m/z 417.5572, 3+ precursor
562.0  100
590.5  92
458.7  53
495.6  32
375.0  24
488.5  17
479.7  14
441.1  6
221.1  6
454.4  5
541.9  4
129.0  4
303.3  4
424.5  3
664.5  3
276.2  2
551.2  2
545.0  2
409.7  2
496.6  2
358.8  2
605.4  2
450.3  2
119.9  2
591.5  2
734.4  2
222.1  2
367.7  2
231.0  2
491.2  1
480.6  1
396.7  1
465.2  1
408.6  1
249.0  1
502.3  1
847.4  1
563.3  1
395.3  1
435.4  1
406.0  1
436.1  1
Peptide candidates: {"AGFQLEGIC(+57.02)KK": "99%"}
Mass error: +0.7 ppm
Annotated peaks:
m/z 303.3: y5 2+
m/z 424.5: y7 2+ +LE
m/z 488.5: y8 2+ +Q
m/z 562.0: y9 2+ +F
m/z 375.0: y9 3+
m/z 590.5: y10 2+ +G
m/z 129.0: b2 +AG
m/z 276.2: b3 +F

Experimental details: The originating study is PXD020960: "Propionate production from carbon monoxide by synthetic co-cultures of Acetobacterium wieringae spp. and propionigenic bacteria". The study covers Acetobacterium wieringae and Anaerotignum neopropionicum DSM 3847. The proteins were cleaved with trypsin. Setup: LTQ Orbitrap, CID. Fragment tolerance: 0.5 m/z.